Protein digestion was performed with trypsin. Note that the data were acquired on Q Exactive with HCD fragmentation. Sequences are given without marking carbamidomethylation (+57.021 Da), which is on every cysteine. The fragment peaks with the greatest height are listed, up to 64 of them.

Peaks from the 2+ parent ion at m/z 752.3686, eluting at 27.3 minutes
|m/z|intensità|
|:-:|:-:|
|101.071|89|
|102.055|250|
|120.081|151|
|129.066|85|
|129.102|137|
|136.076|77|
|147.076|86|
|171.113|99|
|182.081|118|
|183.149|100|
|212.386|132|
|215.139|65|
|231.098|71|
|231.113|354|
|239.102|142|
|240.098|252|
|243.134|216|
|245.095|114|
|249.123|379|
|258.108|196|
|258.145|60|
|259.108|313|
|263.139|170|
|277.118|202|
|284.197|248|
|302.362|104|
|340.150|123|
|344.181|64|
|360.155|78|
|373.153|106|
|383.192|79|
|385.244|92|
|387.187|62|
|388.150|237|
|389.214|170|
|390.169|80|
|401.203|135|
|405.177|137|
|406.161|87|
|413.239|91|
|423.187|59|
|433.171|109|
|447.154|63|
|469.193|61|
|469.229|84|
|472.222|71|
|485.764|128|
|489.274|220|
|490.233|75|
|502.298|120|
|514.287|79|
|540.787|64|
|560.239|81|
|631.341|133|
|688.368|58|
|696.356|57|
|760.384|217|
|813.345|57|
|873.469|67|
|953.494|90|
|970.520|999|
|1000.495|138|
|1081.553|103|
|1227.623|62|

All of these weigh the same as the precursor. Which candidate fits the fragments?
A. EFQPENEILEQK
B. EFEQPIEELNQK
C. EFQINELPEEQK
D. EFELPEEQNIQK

B: EFEQPIEELNQK. Ion matches (b and y): 4 for A, 10 for B, 3 for C and 4 for D.

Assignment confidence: 99%
Identified fragments: {"y8": 970.520, "a2": 249.123, "b2-H2O": 259.108, "int(EQ-H2O)": 240.098, "a1": 102.055, "b3-H2O": 388.150, "y6": 760.384, "int(IE)": 243.134, "b2": 277.118, "int(EQ)": 258.108, "y3": 389.214, "immonium F": 120.081, "int(FEQ)": 405.177, "y1-H2O": 129.102, "y5": 631.341, "y8 2+": 485.764, "y4": 502.298, "y9-NH3": 1081.553, "y8-NH3": 953.494, "immonium Q": 101.071, "b3": 406.161, "int(PIEE)": 469.229, "y7": 873.469, "int(IE-CO)": 215.139, "y9-H2O 2+": 540.787, "y10": 1227.623, "y2-NH3": 258.145, "int(PIEELN)": 696.356}